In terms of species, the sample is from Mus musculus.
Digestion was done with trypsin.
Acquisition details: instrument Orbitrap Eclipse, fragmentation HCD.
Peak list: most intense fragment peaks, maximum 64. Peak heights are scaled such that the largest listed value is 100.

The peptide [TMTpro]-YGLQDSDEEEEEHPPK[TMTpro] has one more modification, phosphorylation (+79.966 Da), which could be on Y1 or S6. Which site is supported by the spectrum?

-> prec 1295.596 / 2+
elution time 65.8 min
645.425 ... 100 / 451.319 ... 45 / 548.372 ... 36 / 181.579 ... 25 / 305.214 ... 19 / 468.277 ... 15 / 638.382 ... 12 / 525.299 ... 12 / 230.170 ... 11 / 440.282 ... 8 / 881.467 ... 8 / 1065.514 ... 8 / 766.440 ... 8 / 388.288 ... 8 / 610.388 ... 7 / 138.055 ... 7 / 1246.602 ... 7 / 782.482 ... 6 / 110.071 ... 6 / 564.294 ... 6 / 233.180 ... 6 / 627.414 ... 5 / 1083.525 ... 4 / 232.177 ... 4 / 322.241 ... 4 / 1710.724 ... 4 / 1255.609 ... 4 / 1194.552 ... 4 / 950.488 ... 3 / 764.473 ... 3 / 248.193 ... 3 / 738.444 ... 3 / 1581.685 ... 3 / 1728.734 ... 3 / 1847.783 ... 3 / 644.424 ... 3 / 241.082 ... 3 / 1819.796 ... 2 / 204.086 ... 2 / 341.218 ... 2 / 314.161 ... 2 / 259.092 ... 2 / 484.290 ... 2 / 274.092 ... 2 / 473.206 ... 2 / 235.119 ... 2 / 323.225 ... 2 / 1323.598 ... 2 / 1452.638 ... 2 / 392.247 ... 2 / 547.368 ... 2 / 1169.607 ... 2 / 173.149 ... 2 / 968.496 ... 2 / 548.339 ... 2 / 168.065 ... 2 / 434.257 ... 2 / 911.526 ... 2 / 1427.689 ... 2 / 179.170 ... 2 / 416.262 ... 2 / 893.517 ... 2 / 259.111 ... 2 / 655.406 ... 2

The modified site is S6, giving [TMTpro]-YGLQDS[Phospho]DEEEEEHPPK[TMTpro]. Take b1 at 468.277, b2 at 525.299 and b3 at 638.382: this evidence fits S6 and not Y1.

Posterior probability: 99%
Assigned peaks: H immonium = 110.07 | internal HP = 235.12 | internal EE-H2O = 241.08 | internal EE = 259.09 | whole tag = 305.21 | a1 = 440.28 | y1 = 451.32 | b1 = 468.28 | b2 = 525.30 | y2 = 548.37 | a3 = 610.39 | y3-H2O = 627.41 | b3 = 638.38 | y3 = 645.43 | a4 = 738.44 | y4-H2O = 764.47 | b4 = 766.44 | y4 = 782.48 | b5 = 881.47 | y5-H2O = 893.52 | y5 = 911.53 | b6-H3PO4 = 950.49 | b7-H3PO4 = 1065.51 | y7 = 1169.61 | b8-H3PO4 = 1194.55 | prec-H3PO4++ = 1246.60 | b9-H3PO4 = 1323.60 | y9 = 1427.69 | b10-H3PO4 = 1452.64 | b11-H3PO4 = 1581.69 | b12-H3PO4 = 1710.72 | b13-H3PO4 = 1847.78